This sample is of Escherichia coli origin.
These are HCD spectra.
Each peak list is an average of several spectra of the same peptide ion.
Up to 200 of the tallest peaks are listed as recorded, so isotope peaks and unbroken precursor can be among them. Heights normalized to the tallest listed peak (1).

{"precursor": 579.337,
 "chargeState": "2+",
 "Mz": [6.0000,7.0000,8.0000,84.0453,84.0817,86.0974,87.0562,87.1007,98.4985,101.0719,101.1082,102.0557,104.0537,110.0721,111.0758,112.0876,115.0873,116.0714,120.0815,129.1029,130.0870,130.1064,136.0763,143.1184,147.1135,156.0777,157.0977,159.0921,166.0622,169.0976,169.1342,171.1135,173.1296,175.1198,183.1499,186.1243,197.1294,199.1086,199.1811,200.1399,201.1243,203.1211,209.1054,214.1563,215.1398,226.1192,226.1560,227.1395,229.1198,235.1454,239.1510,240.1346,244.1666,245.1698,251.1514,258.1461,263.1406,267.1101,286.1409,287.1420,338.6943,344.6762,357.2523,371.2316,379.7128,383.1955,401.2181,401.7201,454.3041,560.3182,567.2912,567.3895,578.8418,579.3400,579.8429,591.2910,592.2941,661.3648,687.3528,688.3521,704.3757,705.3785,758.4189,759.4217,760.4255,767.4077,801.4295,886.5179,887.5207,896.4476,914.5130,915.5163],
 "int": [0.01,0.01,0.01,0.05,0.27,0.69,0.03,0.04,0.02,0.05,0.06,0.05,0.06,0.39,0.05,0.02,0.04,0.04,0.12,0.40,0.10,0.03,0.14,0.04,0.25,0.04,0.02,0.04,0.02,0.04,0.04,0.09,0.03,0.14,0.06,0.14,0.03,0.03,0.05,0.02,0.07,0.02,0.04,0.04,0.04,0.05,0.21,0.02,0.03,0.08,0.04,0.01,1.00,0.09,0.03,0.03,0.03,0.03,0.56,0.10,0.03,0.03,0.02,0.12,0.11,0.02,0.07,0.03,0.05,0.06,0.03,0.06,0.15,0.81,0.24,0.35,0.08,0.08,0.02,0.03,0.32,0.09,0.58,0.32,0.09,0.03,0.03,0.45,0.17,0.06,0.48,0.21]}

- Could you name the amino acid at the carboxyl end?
  The residue is lysine (K).

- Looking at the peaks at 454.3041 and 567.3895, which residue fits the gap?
  The distance between the peaks is 113.0854, which fits the residue mass of leucine or isoleucine (L/I), 113.0841.

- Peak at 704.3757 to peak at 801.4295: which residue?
  A residue mass of 97.0528, that of proline (P), matches the observed gap of 97.0538.

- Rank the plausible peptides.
  #1 VRYGDIPLPK: confident, 99%

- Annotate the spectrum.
  84.0817 is Imm-K-NH3 | 86.0974 is Imm-L/I | 87.1007 is Imm-L/I 13C | 101.1082 is Imm-K | 112.0876 is Imm-R-NH3 | 129.1029 is y(1)-H2O | 130.0870 is y(1)-NH3 | 130.1064 is y(1)-H2O 13C | 136.0763 is Imm-Y | 147.1135 is y(1) | 201.1243 is int DI-CO | 226.1560 is y(2)-H2O | 227.1395 is y(2)-NH3 | 229.1198 is int DI | 239.1510 is b(2)-NH3 | 244.1666 is y(2) | 245.1698 is y(2) 13C | 286.1409 is int GDI | 287.1420 is int GDI 13C | 357.2523 is y(3) | 383.1955 is int GDIP | 401.2181 is b(7)++ | 401.7201 is b(7)++ 13C | 454.3041 is y(4) | 567.3895 is y(5) | 579.3400 is precursor++ | 579.8429 is precursor++ 13C | 591.2910 is b(5) | 592.2941 is b(5) 13C | 687.3528 is b(6)-NH3 | 704.3757 is b(6) | 705.3785 is b(6) 13C | 801.4295 is b(7) | 886.5179 is a(8) | 887.5207 is a(8) 13C | 914.5130 is b(8) | 915.5163 is b(8) 13C

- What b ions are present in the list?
  b5, b6, b7 and b8.

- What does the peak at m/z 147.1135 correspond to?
  What appears at m/z 147.1135 is y(1), namely the last residue (K), charge 1+.

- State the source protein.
  Ribosomal large subunit pseudouridine synthase B (rluB, P37765), residues 213 to 222.

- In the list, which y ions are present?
  y1, y2, y3, y4 and y5.